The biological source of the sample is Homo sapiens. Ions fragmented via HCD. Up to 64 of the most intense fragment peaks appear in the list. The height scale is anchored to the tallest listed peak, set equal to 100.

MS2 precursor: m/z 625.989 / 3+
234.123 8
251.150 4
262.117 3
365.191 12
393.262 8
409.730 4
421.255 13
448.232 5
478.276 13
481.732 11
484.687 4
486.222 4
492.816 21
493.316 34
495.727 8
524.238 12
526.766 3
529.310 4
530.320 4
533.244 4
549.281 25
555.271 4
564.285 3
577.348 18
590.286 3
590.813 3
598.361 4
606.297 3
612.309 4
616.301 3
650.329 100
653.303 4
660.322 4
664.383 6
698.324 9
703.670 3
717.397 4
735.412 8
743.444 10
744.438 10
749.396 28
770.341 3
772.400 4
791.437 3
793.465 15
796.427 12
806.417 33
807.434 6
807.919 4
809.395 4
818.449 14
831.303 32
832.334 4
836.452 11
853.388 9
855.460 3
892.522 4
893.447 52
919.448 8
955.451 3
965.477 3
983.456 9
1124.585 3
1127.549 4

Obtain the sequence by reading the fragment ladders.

The precursor, m/z 625.989 with charge state 3+, has neutral mass 1874.945 Da.

y ions read from the C-terminal end; the starting point is water plus a proton (19.018):
y 448.232: +429.214 = an unresolved gap
y 549.281: +101.049 = T
y 650.329: +101.048 = T
y 749.396: +99.067 = V
y 806.417: +57.021 = G
y 893.447: +87.030 = S
From the last y ion up to MH+: 982.51 = an unresolved gap

The b series goes from the N-terminus, and its starting value is a proton (1.007):
b 365.191: +364.184 = an unresolved gap
b 478.276: +113.085 = L/I
b 577.348: +99.072 = V
b 664.383: +87.035 = S
b 735.412: +71.029 = A
b 836.452: +101.040 = T
b 1127.549: +291.097 = an unresolved gap

Joining the ladders at b 836.452 and y 893.447: 147.06 = M(+15.99)

Reading, N- to C-terminus: <364.184>LVSATM(ox)SGVTT<429.214> (unresolved stretches are given as masses). Read L as L or I.

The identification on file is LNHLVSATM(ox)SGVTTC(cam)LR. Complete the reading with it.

364.184 Da is LNH, whose residues add up to 364.186.
429.214 Da is C(cam)LR, whose residues add up to 429.216.
The peptide's calculated mass is 1874.934 Da.

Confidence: 0.99
Fragment assignments: int HL 251.150, b3+ 365.191, b8-H2O++ 409.730, y3+ 448.232, b4+ 478.276, b10-H2O++ 526.766, y4+ 549.281, b11-H2O++ 555.271, b11++ 564.285, b5+ 577.348, y5+ 650.329, b6+ 664.383, b7-H2O+ 717.397, b7+ 735.412, y6+ 749.396, y7+ 806.417, b8-H2O+ 818.449, b8+ 836.452, y8+ 893.447, b9-H2O+ 965.477, b11+ 1127.549